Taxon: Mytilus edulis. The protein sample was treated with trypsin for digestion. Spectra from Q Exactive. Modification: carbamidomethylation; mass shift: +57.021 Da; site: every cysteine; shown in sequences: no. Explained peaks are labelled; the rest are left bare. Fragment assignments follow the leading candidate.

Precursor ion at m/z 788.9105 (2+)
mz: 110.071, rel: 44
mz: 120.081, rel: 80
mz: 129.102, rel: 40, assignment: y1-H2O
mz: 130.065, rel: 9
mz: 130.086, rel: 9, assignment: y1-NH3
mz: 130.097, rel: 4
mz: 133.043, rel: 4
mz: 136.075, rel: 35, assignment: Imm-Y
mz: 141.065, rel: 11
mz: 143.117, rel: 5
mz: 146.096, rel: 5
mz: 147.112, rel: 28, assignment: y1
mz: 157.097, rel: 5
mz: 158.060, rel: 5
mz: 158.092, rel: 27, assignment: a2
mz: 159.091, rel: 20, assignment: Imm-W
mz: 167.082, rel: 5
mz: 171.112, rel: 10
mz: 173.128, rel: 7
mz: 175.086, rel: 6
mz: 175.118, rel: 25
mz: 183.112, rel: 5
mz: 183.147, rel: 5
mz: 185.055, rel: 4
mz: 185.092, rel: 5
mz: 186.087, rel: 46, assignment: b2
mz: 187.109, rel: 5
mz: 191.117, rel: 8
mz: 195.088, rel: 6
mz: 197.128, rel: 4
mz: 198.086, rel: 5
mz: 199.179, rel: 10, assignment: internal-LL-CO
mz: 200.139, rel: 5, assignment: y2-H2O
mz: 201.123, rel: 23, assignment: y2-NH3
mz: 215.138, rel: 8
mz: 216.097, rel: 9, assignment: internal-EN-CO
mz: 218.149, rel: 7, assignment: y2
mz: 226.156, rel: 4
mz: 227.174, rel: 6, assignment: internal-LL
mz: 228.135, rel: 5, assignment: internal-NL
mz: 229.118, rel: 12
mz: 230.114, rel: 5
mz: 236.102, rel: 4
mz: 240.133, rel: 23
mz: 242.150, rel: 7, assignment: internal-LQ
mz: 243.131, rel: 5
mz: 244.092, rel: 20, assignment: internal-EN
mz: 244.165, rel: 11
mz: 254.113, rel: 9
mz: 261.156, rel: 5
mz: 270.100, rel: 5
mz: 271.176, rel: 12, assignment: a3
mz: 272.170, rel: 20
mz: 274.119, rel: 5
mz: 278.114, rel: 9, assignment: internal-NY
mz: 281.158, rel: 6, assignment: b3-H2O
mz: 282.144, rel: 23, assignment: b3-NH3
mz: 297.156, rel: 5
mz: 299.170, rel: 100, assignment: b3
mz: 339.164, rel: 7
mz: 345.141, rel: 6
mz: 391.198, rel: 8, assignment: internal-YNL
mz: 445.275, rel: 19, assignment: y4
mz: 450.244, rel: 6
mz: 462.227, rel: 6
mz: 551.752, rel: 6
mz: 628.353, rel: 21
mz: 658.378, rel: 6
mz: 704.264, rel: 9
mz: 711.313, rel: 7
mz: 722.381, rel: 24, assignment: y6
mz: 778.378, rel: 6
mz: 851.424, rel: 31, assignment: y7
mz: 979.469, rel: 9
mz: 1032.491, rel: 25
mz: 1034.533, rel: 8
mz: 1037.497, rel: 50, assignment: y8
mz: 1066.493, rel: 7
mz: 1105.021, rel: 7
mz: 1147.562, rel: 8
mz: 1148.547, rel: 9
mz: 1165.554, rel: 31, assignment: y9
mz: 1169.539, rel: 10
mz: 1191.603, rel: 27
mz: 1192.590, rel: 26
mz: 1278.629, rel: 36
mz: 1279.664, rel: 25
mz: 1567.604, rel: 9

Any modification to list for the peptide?
Modifications to report: none.

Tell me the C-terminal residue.
Lysine, written K.

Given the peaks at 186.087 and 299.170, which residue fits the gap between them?
The observed gap, 113.083, agrees with the residue mass of leucine or isoleucine (L/I), 113.084.

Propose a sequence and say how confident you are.
NALLQWENYNLAK
Certainty: 99%
Competing matches: -